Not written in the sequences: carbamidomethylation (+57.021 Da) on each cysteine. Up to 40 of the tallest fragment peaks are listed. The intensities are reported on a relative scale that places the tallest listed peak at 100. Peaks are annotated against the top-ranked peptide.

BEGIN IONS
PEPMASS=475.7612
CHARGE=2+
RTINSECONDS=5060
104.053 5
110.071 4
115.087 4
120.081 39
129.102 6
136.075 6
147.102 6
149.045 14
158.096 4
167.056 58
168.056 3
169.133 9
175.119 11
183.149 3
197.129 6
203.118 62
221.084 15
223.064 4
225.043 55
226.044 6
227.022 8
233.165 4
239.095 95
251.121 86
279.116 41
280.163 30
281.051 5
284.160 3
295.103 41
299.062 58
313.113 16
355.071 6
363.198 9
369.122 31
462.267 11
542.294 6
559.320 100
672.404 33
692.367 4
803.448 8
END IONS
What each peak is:
175.119,y1 +R
363.198,y3 +ST
462.267,y4 +V
559.320,y5 +P
280.163,y5^2
672.404,y6 +L
803.448,y7 +M
279.116,b2 +FM
542.294,y5-NH3
251.121,a2
169.133,int(PV-CO)
197.129,int(PV)
284.160,int(PVS)
104.053,immonium M
120.081,immonium F
Top candidate: FMLPVSTR [very high]
Chemical formula: C43H71N11O11S | Matched intensity: 43% | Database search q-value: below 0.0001 | Protein: Uncharacterized protein (CHLRE_08g364000v5, A0A2K3DGQ3) | Residues: 2020-2027 | Species: Chlamydomonas reinhardtii | Measured neutral mass: 949.508 Da | Order not shown by the fragments: S6-T7

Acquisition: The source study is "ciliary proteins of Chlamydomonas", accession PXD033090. Source organism: Chlamydomonas reinhardtii. Conditions of this sample: strain: 21gr (CC-1690, mt+); genotype: wild type; material: cilia. The peptides result from digestion with trypsin. Tandem mass spectra were obtained on Q Exactive HF by means of HCD fragmentation.